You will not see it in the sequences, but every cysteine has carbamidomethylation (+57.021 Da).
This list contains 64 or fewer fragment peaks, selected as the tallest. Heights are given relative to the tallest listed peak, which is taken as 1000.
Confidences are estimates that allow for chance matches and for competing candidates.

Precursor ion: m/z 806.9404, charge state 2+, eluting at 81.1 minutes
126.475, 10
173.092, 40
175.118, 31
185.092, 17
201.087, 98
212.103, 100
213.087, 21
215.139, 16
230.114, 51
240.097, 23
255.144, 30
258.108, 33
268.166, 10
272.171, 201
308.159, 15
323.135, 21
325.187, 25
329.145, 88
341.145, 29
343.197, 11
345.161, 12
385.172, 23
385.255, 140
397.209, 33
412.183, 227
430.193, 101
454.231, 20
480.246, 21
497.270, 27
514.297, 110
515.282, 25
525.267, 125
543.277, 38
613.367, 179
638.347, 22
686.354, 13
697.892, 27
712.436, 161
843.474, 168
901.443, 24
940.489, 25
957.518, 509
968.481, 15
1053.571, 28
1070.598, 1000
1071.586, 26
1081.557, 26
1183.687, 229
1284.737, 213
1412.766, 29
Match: AEQTILNMVVEIPR [secure]
Molecular formula: C70H121N19O22S; Calculated mass: 1611.8654 Da; Intensity explained: 93%; Bond coverage: 12 of 13; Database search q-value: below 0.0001; Source protein: Inorganic pyrophosphatase (SMACR_00229, A0A8S9A903); Protein's organism: Sordaria macrospora; Observed mass: 1611.866 Da; Order not shown by the fragments: A1-E2
Ion assignments: 175.118 is y1 | 272.171 is y2 | 385.255 is y3 | 514.297 is y4 | 613.367 is y5 | 712.436 is y6 | 843.474 is y7 | 957.518 is y8 | 1070.598 is y9 | 1183.687 is y10 | 1284.737 is y11 | 201.087 is b2 | 329.145 is b3 | 430.193 is b4 | 543.277 is b5 | 901.443 is b8 | 255.144 is y2-NH3 | 497.270 is y4-NH3 | 940.489 is y8-NH3 | 1053.571 is y9-NH3 | 697.892 is y12-H2O²⁺ | 412.183 is b4-H2O | 525.267 is b5-H2O | 638.347 is b6-H2O | 173.092 is a2 | 515.282 is a5 | 212.103 is internal QT-H2O | 215.139 is internal TI | 230.114 is internal QT | 240.097 is internal EQ-H2O | 258.108 is internal EQ | 325.187 is internal QTI-H2O | 343.197 is internal QTI | 345.161 is internal NMV

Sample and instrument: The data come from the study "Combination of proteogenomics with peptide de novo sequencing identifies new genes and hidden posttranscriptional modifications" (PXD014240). Taxon: Sordaria macrospora. The protein sample was treated with trypsin for digestion.